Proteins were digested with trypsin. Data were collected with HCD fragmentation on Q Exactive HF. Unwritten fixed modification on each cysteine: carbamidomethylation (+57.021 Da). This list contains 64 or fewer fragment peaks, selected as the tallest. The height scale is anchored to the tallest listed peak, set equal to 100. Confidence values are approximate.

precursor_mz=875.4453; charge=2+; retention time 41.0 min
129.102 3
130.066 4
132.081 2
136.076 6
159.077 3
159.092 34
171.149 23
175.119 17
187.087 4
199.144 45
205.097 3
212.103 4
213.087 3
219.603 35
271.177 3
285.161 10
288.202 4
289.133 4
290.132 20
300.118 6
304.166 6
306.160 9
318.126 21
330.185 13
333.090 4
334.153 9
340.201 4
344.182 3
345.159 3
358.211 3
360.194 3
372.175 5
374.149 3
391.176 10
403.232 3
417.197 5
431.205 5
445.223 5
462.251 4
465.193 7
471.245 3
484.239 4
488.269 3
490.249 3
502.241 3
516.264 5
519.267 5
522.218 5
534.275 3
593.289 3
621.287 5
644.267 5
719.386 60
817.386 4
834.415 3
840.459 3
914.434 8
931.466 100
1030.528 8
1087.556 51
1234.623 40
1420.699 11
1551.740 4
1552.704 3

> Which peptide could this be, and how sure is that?
VVMWFGVPDSLACIR
Reliability: 0.99

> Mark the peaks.
W immonium at 159.092; a2 at 171.149; y1 at 175.119; b2 at 199.144; int. FG at 205.097; int. PD at 213.087; y2-17 at 271.177; y2 at 288.202; int. MW-28 at 290.132; int. PDS at 300.118; int. FGV at 304.166; int. WF-28 at 306.160; int. MW at 318.126; b3 at 330.185; int. WF at 334.153; int. LAC at 345.159; int. WFG at 391.176; int. VMW at 417.197; y3-17 at 431.205; int. MWF at 465.193; int. PDSLA at 484.239; a4 at 488.269; y4-17 at 502.241; b4 at 516.264; y4 at 519.267; int. MWFG at 522.218; int. PDSLAC at 644.267; y6 at 719.386; y7-17 at 817.386; y7 at 834.415; y8-17 at 914.434; y8 at 931.466; y9 at 1030.528; y10 at 1087.556; y11 at 1234.623; y12 at 1420.699; y13 at 1551.740

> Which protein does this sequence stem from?
60S ribosomal protein L6, putative (PF3D7_1323100, Q8IE85), residues 56 to 70.

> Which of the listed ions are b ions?
b2, b3 and b4.